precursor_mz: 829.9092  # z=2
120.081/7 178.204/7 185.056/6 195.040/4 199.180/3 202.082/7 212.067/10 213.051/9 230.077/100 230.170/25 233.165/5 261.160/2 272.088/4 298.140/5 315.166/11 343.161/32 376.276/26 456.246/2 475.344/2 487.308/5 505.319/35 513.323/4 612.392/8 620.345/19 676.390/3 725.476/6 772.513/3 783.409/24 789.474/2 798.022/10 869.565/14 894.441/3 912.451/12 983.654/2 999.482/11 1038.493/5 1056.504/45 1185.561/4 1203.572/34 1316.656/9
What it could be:
#1 DNILFGSEYDEK(+229.16)	99%
Molecular formula: C71[13C]4H112N15[15N]O26; Precursor mass error: +0.0 ppm; Bonds covered: 10 of 11; Observed mass: 1657.804 Da
Annotation:
120.081/7[Imm-F] 178.204/7[?] 185.056/6[?] 195.040/4[?] 199.180/3[?] 202.082/7[a2] 212.067/10[b2-H2O] 213.051/9[b2-NH3] 230.077/100[b2] 230.170/25[whole tag] 233.165/5[internal LF-CO] 261.160/2[internal LF] 272.088/4[?] 298.140/5[?] 315.166/11[a3] 343.161/32[b3] 376.276/26[y1] 456.246/2[b4] 475.344/2[?] 487.308/5[y2-H2O] 505.319/35[y2] 513.323/4[?] 612.392/8[?] 620.345/19[y3] 676.390/3[?] 725.476/6[?] 772.513/3[?] 783.409/24[y4] 789.474/2[?] 798.022/10[?] 869.565/14[?] 894.441/3[y5-H2O] 912.451/12[y5] 983.654/2[?] 999.482/11[y6] 1038.493/5[y7-H2O] 1056.504/45[y7] 1185.561/4[y8-H2O] 1203.572/34[y8] 1316.656/9[y9]

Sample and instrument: organism=Mus musculus. Sample conditions: run type: fraction series; material: liver; genotype: Hlcs floxed; time: 24 h fasted; tmt mix: eGFP-injected control and iCre-injected Hlcs liver knockout; fraction: 11. Digestion: trypsin. Which instrument and fragmentation? Orbitrap Fusion Lumos and HCD.